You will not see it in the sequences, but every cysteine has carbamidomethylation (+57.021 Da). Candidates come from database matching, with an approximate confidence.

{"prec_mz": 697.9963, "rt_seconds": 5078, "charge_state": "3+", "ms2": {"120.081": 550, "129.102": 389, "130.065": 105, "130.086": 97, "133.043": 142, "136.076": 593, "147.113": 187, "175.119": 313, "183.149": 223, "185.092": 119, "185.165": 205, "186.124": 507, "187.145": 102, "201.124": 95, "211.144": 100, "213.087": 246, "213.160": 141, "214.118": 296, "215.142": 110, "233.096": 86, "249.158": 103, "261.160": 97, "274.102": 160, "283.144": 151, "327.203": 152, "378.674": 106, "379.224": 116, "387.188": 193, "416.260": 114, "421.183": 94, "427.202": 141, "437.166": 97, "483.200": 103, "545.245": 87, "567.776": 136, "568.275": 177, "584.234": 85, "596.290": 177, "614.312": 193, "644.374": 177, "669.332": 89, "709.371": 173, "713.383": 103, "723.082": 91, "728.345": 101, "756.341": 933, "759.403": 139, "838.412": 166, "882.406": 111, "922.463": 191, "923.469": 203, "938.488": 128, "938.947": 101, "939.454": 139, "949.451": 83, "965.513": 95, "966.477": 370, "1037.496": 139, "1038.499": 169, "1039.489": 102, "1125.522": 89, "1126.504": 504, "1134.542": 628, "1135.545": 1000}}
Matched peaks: no ion series assigned
ID: unknown
Measured neutral mass: 2090.967 Da

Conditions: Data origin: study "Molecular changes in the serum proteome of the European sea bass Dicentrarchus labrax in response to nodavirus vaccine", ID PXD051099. Sample species: Dicentrarchus labrax. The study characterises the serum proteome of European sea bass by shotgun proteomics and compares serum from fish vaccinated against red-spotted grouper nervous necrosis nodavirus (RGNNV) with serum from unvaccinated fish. Sample conditions: material: blood serum. Proteins were digested with trypsin. Mass spectrometer: Orbitrap Exploris 480.